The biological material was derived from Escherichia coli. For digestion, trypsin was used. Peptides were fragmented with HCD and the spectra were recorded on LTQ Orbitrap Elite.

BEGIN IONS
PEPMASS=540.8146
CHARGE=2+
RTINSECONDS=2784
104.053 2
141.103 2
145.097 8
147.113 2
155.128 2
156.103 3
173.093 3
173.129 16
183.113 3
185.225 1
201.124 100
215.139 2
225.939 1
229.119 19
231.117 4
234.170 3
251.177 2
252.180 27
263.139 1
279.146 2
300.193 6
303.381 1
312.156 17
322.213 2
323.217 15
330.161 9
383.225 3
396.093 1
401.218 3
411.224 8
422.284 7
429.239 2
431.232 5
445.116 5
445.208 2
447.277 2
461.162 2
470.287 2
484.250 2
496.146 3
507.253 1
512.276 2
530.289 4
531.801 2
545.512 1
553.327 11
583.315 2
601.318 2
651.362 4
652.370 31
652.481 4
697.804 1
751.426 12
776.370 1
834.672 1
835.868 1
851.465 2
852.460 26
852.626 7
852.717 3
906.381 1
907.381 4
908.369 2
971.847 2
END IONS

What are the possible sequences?
DITVVMVAPK[Label:13C(6)15N(2)]
ID confidence: high
Close rivals: none

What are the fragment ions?
155.128 y(1) | 252.180 y(2) | 323.217 y(3) | 422.284 y(4) | 553.327 y(5) | 229.119 b(2) | 429.239 b(4) | 234.170 y(2)-H2O | 312.156 b(3)-H2O | 411.224 b(4)-H2O | 201.124 a(2) | 215.139 int(IT) | 231.117 int(VM) | 300.193 int(TVV) | 401.218 int(VMVA) | 431.232 int(TVVM) | 104.053 imm(M)

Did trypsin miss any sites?
Zero.

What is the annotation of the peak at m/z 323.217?
Assignment for m/z 323.217: y(3), i.e. the last 3 residues (APK), charge 1+.

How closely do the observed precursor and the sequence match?
That is an error of +0.6 ppm, since the calculated m/z is 540.8143.